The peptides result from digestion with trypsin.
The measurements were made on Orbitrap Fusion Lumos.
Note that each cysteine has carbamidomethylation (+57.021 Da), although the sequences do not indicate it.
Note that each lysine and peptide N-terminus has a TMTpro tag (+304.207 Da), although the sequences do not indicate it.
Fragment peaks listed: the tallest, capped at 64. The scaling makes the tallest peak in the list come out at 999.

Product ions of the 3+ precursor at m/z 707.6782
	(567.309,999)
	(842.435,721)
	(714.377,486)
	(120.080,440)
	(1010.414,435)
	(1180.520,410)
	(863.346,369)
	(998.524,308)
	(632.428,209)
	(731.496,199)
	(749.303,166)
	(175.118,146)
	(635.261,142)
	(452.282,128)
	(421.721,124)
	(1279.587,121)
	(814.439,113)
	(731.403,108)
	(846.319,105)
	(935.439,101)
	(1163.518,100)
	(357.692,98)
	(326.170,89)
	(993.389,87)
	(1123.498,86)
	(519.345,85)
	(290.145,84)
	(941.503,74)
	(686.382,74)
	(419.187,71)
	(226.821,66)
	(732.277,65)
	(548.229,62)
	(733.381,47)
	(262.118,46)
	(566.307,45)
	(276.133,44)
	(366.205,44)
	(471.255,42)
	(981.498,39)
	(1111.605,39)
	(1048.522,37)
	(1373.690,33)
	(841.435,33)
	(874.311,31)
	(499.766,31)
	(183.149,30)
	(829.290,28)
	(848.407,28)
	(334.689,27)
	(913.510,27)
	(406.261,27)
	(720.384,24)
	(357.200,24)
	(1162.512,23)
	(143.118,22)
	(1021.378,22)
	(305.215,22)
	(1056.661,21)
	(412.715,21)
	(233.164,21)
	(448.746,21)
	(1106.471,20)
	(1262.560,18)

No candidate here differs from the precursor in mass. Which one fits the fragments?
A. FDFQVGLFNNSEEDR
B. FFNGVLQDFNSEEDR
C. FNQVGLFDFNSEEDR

Candidate A, FDFQVGLFNNSEEDR. Matching b and y ions: 18 for A, 7 for B and 7 for C.

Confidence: very strong
Fragment assignments:
ion	m/z
immonium F	120.080
y1	175.118
internal FN	262.118
internal FQ	276.133
y2	290.145
tag ion	305.215
y3	419.187
b1	452.282
y4	548.229
b2	567.309
y5	635.261
a3	686.382
b3	714.377
y6-NH3	732.277
y6	749.303
a4	814.439
b4	842.435
y7-NH3	846.319
y7	863.346
a5	913.510
b5	941.503
b6-NH3	981.498
y8-NH3	993.389
b6	998.524
y8	1010.414
y9-NH3	1106.471
b7	1111.605
y9	1123.498
y10-H2O	1162.512
y10	1180.520
y11-NH3	1262.560
y11	1279.587